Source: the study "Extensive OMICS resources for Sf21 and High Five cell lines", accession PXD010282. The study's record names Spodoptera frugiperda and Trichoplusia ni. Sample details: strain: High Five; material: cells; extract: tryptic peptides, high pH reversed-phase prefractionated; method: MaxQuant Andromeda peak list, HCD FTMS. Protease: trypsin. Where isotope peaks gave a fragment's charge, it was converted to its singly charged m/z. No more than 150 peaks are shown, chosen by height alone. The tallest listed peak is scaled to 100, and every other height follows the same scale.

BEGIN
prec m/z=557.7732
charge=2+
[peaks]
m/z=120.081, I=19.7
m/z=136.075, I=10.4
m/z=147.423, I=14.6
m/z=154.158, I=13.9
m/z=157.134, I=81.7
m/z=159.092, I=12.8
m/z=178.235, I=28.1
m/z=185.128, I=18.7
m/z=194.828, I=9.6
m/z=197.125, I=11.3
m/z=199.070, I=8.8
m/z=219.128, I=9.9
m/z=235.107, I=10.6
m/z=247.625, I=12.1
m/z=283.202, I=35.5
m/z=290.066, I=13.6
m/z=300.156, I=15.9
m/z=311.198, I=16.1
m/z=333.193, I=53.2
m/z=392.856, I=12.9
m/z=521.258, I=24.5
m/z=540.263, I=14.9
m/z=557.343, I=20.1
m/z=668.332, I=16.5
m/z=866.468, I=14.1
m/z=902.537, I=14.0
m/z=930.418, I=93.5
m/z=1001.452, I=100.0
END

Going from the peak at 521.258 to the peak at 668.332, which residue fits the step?
The gap equals 147.074 and corresponds to phenylalanine (F), which has a residue mass of 147.068.

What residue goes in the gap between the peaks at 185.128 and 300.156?
The separation is 115.028, consistent with aspartate (D) at residue mass 115.027.

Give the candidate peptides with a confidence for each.
LADFFGMWK 99%

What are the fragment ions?
Imm-F at 120.08, a2 at 157.13, Imm-W at 159.09, b2 at 185.13, b3 at 300.16, y2 at 333.19, y4 at 521.26, y5 at 668.33, y7 at 930.42, y8 at 1001.45

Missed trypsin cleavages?
None were missed.

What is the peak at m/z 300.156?
It is b3 at m/z 300.156: the first 3 residues (LAD), charge 1+.

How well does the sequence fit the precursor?
The computed m/z is 557.7731; the error is therefore +0.1 ppm.